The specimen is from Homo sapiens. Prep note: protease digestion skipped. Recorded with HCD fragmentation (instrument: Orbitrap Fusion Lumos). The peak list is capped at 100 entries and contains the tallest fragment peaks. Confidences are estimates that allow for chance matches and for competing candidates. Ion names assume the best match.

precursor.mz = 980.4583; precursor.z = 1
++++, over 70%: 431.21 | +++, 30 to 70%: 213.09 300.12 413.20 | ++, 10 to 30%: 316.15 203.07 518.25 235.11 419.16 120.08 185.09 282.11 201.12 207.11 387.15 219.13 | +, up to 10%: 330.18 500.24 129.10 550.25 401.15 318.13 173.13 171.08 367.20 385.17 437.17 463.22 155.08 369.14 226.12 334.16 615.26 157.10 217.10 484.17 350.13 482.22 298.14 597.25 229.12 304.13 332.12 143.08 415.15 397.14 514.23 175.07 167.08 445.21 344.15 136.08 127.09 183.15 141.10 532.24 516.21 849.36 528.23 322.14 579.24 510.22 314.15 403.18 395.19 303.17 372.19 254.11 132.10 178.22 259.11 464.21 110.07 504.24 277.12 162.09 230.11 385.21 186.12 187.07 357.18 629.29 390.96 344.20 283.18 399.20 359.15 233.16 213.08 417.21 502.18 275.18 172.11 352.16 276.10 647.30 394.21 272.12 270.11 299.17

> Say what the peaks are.
imm F = 120.08, y1 = 132.10, y2-18 = 201.12, a2 = 207.11, y2 = 219.13, b2 = 235.11, int DSP-18 = 282.11, int DSP = 300.12, y3-18 = 316.15, y3 = 334.16, int SPDS = 387.15, int SIDS = 403.18, y4-18 = 413.20, int DSPD = 415.15, y4 = 431.21, b4-18 = 445.21, b4 = 463.22, y5-18 = 500.24, y5 = 518.25, b5-18 = 532.24, b5 = 550.25, y6-18 = 615.26, b6-18 = 629.29, b6 = 647.30, b8 = 849.36

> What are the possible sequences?
* FSIDSPDSL	very strong

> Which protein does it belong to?
Transforming protein RhoA (RHOA, P61586), residues 84 to 92; the same sequence is also encoded elsewhere (other genes: 1).